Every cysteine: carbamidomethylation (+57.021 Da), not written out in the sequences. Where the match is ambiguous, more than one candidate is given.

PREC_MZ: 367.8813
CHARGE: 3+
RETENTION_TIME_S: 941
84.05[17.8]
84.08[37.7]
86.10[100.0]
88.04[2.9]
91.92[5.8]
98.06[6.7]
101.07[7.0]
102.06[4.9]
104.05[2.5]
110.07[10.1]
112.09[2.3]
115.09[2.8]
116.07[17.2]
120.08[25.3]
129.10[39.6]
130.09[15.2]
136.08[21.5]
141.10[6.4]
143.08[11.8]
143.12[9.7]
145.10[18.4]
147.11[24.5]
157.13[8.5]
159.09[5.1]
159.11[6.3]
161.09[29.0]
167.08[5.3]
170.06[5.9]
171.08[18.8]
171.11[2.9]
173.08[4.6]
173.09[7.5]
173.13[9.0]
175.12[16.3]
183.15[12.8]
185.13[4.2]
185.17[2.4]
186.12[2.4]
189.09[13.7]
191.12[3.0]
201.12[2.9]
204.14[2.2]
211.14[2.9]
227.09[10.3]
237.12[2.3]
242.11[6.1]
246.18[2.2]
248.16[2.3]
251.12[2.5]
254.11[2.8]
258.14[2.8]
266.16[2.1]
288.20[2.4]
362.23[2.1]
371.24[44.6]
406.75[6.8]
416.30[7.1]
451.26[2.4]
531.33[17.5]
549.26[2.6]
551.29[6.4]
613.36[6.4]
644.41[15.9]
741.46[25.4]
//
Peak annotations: 147.11 y1 +K, 416.30 y3 +RL, 531.33 y4 +D, 644.41 y5 +L, 741.46 y6 +P, 371.24 y6^2, 406.75 y7^2 +A, 189.09 b2 +TS, 129.10 y1-H2O, 130.09 y1-NH3, 362.23 y6-H2O^2, 171.08 b2-H2O, 161.09 a2, 145.10 TA-CO internal, 173.09 TA internal, 183.15 PL-CO internal, 211.14 PL internal, 84.08 immonium K-NH3, 86.10 immonium L/I, 88.04 immonium D, 112.09 immonium R-NH3
Peptide: TSTAPLDRLK
Reliability: near certain
Other candidates: nothing close
PTMs: none | Calculated monoisotopic mass: 1100.6190 Da | Error: +2.8 ppm | Share of listed intensity explained: 61% | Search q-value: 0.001 | Protein: Mitochondrial adenyl nucleotide antiporter SLC25A24 (Slc25a24, Q8BMD8) | Residues: 210-219 | Order not shown by the fragments: T1-S2, R8-L9

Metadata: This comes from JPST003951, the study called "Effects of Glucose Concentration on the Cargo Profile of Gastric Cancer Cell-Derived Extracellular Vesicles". Origin (species): Mus musculus. The sample: strain: GAN-KP gastric cancer cells; material: extracellular vesicles from conditioned medium. Protease: trypsin. Measurements were performed with Q Exactive as the instrument.